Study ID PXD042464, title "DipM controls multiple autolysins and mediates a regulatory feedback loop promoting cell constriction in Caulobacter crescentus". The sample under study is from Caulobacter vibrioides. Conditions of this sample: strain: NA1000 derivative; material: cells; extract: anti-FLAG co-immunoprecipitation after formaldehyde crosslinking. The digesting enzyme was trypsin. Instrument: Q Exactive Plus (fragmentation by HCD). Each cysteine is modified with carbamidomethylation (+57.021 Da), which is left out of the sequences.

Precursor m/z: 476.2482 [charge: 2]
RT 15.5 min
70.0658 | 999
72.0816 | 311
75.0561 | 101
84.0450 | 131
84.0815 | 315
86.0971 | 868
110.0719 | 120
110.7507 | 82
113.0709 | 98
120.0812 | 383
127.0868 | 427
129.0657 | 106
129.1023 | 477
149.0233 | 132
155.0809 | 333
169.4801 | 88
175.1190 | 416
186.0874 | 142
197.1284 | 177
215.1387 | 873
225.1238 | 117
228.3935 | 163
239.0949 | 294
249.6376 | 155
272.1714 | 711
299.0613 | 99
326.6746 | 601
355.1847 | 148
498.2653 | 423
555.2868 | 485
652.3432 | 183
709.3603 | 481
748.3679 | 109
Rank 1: EIGPGPEPR [confident]
Modified residues: none | Monoisotopic mass: 950.4821 Da | Matched intensity: 70% | Backbone bonds with an ion: 6 of 8 | Neutral mass: 950.482 Da | Residues whose order the peaks leave open: E1-I2, P6-E7
Fragment assignments:
70.0658 → imm P
84.0450 → imm E-H2O
86.0971 → imm L/I
127.0868 → int GP-CO
155.0809 → int GP
175.1190 → y1
215.1387 → a2
225.1238 → b2-H2O
249.6376 → y4 2+
272.1714 → y2
326.6746 → y6 2+
355.1847 → y7 2+
498.2653 → y4
555.2868 → y5
652.3432 → y6
709.3603 → y7